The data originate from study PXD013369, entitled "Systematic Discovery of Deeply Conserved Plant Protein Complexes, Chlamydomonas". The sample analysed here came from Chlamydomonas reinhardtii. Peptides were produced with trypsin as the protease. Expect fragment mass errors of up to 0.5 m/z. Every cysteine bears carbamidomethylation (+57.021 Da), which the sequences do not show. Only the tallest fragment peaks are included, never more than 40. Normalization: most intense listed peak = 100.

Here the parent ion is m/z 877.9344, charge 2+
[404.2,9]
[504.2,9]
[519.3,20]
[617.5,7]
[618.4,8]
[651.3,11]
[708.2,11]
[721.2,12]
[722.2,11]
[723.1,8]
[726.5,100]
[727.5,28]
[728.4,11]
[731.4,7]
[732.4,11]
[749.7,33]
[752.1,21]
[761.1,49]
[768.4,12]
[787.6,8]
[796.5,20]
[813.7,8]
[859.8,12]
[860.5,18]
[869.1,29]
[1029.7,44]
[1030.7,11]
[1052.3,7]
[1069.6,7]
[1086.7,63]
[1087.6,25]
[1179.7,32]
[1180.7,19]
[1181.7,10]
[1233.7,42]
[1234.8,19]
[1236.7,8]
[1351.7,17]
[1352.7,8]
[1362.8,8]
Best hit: YAGTEFGPSNLVDKEK
Assignment confidence: 99%
Runners-up: none
Calculated mass: 1753.8523 Da
Share of listed intensity explained: 73%
Bonds covered: 10 of 15
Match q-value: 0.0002
Precursor neutral mass: 1753.854 Da
Interpreted peaks: 404.2 is y3, 504.2 is b5-H2O, 519.3 is y4, 617.5 is y11^2+, 618.4 is y5, 651.3 is b6-H2O, 726.5 is b7, 727.5 is b7 isotope, 732.4 is y13^2+, 752.1 is y14-H2O^2+, 761.1 is y14^2+, 787.6 is y15-H2O^2+, 796.5 is y15^2+, 869.1 is parent-H2O^2+, 1029.7 is y9, 1030.7 is y9 isotope, 1069.6 is y10-NH3, 1086.7 is y10, 1087.6 is y10 isotope, 1233.7 is y11, 1234.8 is y11 isotope, 1236.7 is b12, 1351.7 is b13, 1352.7 is b13 isotope, 1362.8 is y12